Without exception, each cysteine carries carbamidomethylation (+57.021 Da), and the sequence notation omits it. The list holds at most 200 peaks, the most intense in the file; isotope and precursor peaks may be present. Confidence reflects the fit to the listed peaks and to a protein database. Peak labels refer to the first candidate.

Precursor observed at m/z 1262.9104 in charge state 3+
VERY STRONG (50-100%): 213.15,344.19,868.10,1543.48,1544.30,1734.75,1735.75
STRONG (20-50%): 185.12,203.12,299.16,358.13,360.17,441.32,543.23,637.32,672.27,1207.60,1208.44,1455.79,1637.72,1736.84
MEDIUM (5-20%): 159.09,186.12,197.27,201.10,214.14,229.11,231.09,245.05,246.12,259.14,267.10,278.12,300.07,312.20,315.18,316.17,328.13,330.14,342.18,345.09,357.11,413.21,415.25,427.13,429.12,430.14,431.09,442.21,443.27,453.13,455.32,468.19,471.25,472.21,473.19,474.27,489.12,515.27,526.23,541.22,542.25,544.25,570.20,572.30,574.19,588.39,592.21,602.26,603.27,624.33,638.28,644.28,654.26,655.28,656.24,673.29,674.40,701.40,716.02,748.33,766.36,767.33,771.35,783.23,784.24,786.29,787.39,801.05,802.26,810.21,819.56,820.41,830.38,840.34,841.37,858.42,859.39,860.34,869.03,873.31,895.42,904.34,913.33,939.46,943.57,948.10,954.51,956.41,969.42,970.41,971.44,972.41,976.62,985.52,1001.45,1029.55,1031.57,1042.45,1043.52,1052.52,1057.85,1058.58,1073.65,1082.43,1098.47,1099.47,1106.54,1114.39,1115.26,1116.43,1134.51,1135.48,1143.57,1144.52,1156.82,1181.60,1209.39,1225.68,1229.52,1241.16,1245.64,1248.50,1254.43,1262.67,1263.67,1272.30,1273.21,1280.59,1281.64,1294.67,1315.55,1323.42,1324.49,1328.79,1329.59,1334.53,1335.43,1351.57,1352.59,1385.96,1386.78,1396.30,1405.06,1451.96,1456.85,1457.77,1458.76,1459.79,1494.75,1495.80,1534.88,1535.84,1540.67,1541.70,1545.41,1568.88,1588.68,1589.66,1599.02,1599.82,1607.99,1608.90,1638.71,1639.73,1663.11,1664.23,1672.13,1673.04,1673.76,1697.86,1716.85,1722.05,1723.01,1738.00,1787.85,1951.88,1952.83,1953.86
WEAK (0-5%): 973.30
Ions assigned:
278.12 y2 +MK
441.32 y3 +Y
637.32 y5 +PV
766.36 y6 +E
895.42 y7 +E
1042.45 y8 +F
1143.57 y9 +T
1280.59 y10 +H
1540.67 y12 +PY
1637.72 y13 +P
819.56 y13 2+
1734.75 y14 +P
868.10 y14 2+
948.10 y15 2+ +C
1951.88 y16 +G
976.62 y16 2+
1057.85 y17 2+ +Y
1207.60 y19 2+ +WL
1272.30 y20 2+ +E
1328.79 y21 2+ +L
1543.48 y25 2+
1787.85 y29 2+
213.15 b2 +VL
344.19 b3 +M
443.27 b4 +V
572.30 b5 +E
701.40 b6 +E
1673.76 b28 2+
748.33 y6-H2O
1716.85 y14-H2O
185.12 a2
415.25 a4
159.09 imm(W)
442.21 y3 M+1
638.28 y5 M+1
767.33 y6 M+1
1043.52 y8 M+1
1144.52 y9 M+1
1281.64 y10 M+1
1638.71 y13 M+1
1735.75 y14 M+1
1952.83 y16 M+1
Match: VLMVEEPSMN(+0.98)LEWLYGCPPPYHTFEEPVYMK
P(correct): 85%
Next best: other 15%
Mods: deamidation on N10
Elemental formula: C175H252N36O50S4
Error: -1.9 ppm
Explained intensity: 38%
Bonds covered: 22 of 30
Protein: Cytochrome c oxidase subunit 1 (MT-CO1, P00395)
Species: Homo sapiens
Neutral mass: 3785.709 Da
Order taken from the database: V1-L2, P7-N10, W13-L14, P20-Y21, P27-V28, M30-K31

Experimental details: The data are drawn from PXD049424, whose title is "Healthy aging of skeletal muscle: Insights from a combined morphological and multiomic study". Sample from Homo sapiens. Sample details: material: skeletal muscle biopsy; clinical group: healthy (no neuromuscular disorder); extract: whole tissue protein lysate, tryptic digest. Protease for the digest: trypsin. Acquisition: HCD on Orbitrap Fusion Lumos. MS2 resolution: low (0.5 m/z tolerance).